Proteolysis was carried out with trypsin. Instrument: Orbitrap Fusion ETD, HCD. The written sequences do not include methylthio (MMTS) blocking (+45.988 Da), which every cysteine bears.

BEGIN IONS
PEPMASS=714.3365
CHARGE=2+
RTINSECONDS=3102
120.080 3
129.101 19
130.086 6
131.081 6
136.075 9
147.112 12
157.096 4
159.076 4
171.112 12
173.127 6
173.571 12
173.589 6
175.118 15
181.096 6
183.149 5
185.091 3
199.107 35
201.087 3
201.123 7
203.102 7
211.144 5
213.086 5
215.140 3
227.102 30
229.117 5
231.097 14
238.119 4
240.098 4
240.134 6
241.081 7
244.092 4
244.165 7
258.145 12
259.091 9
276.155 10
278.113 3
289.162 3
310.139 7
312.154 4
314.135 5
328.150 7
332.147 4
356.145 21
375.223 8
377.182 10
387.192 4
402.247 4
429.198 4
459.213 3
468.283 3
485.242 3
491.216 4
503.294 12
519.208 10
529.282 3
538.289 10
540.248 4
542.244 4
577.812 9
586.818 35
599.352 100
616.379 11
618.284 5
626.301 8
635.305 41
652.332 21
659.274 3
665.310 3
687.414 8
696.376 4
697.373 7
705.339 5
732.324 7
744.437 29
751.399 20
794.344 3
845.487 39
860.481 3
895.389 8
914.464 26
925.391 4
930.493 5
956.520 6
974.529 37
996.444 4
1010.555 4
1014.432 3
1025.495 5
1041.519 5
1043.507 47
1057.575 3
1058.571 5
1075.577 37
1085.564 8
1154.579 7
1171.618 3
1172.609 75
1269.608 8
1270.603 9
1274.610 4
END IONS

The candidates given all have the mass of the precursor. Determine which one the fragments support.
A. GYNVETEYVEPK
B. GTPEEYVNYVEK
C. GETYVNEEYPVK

Answer: B

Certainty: 99%
Fragment annotation: 147.112 y1 | 276.155 y2 | 375.223 y3 | 538.289 y4 | 652.332 y5 | 751.399 y6 | 914.464 y7 | 1043.507 y8 | 1269.608 y10 | 635.305 y10++ | 159.076 b2 | 129.101 y1-H2O | 130.086 y1-NH3 | 258.145 y2-H2O | 1025.495 y8-H2O | 626.301 y10-H2O++ | 238.119 b3-H2O | 659.274 b6-H2O | 131.081 a2 | 705.339 prec-H2O++ | 310.139 internal-TPE-H2O | 328.150 internal-TPE | 356.145 internal-PEE | 377.182 internal-YVN | 519.208 internal-PEEY | 540.248 internal-YVNY | 732.324 internal-PEEYVN | 136.075 immonium Y | 1270.603 y10 isotope